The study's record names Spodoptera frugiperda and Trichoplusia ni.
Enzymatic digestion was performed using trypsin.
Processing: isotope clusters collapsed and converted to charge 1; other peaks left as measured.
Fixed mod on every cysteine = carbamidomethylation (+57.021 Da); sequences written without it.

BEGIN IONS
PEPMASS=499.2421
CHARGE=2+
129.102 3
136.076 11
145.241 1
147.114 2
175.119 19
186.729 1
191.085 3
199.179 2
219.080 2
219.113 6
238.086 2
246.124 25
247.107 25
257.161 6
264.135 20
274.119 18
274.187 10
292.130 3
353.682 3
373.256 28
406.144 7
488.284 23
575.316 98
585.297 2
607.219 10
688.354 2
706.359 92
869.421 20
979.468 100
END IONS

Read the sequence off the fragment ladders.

The precursor has m/z 499.2421 and charge 2+, which gives a neutral mass of 996.470 Da.

Reading the y ions from the C-terminus, with water plus a proton (19.018) as the start:
y1 175.119: +156.101 = R
y2 274.187: +99.068 = V
y3 373.256: +99.069 = V
y4 488.284: +115.028 = D
y5 575.316: +87.032 = S
y6 706.359: +131.043 = M
y7 869.421: +163.062 = Y
Spacing between the final y ion and MH+: 128.06 = Q

The match is QYMSDVVR (calculated mass 996.470 Da).

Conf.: near certain
Fragment assignments: 175.119: y1 +R, 274.187: y2 +V, 373.256: y3 +V, 488.284: y4 +D, 575.316: y5 +S, 706.359: y6 +M, 353.682: y6 2+, 869.421: y7 +Y, 292.130: b2 +QY, 257.161: y2-NH3, 274.119: b2-H2O, 406.144: b3-NH3, 607.219: b5-H2O, 264.135: a2, 191.085: MS-CO internal, 219.080: MS internal, 136.076: Y immonium